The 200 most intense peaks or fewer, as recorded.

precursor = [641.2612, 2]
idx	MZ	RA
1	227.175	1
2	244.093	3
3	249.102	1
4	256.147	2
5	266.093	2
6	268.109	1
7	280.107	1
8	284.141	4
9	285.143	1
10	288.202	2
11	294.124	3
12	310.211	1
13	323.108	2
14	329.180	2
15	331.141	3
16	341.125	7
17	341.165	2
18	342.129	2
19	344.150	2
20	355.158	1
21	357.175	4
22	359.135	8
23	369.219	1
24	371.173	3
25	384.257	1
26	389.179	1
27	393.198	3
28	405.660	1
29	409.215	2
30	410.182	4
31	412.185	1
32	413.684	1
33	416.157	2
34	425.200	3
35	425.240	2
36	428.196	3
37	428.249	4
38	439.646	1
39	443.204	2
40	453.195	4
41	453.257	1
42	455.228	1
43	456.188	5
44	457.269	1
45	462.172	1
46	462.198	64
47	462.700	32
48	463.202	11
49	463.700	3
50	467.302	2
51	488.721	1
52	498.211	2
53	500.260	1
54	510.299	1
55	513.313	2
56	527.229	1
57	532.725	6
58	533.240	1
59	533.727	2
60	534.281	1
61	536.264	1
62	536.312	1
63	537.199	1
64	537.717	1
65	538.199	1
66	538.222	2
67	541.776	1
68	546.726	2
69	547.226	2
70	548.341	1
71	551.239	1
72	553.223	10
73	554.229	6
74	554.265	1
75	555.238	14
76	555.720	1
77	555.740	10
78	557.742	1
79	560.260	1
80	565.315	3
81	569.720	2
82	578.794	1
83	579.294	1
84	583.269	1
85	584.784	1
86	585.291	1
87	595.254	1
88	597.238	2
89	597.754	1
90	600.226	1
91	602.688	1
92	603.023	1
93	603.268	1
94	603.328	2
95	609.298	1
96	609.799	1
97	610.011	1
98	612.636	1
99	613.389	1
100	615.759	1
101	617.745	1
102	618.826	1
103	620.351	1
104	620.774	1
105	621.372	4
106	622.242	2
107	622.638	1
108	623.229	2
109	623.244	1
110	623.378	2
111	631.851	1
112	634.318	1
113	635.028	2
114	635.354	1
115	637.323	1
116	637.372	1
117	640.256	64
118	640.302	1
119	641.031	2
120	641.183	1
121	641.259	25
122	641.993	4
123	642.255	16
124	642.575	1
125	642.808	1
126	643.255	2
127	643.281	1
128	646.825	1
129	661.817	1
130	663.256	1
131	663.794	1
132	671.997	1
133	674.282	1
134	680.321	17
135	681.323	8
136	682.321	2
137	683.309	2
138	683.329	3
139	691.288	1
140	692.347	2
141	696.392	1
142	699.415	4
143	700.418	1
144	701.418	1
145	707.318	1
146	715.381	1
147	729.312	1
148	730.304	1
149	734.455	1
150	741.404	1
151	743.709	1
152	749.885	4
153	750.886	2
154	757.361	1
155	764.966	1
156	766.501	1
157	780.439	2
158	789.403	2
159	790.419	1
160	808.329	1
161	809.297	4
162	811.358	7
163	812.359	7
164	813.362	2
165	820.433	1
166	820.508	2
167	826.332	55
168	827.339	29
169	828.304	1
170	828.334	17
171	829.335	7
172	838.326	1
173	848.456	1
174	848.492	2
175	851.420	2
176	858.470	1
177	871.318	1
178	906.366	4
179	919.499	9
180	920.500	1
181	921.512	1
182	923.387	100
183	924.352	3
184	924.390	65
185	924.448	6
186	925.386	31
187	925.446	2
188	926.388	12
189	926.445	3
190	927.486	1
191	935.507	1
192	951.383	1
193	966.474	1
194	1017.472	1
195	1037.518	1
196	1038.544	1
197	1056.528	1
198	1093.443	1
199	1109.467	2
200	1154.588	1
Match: GDWPWSC[+57.0215]SMR 0.99
Molecular formula: C55H76N16O16S2; Error: +0.9 ppm; Bonds covered: 4 of 9; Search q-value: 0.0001; Residues whose order the peaks leave open: G1-D2, W5-S6, C7-R10
Ions assigned: y4 at 553.223, y6 +WS at 826.332, y7 +P at 923.387, y7^2 at 462.198, y8 +W at 1109.467, y8^2 at 555.238, b3 +GDW at 359.135, b4 +P at 456.188, y5-18 at 622.242, y5-17 at 623.229, y6-18 at 808.329, y7-17 at 906.366, y7-18^2 at 453.195, y8-17^2 at 546.726, b3-18 at 341.125, b7-18 at 871.318, a3 at 331.141, a4 at 428.196, parent^2 at 641.259, internal WP at 284.141, internal PWS at 371.173, internal WP+i at 285.143, b3-18+i at 342.129, y7^2+i at 462.700, y7^2+2i at 463.202, y7^2+3i at 463.700, y8-17^2+i at 547.226, y4+i at 554.229, y8^2+i at 555.740, y5-18+i at 623.244, y6+i at 827.339, y6+2i at 828.334, y6+3i at 829.335, y7+i at 924.390, y7+2i at 925.386, y7+3i at 926.388

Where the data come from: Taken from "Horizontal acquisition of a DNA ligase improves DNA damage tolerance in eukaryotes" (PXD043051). Sample: Adineta vaga. Sample details: material: whole animal soluble protein extract. The protease here was trypsin. The instrument in this experiment was timsTOF Pro.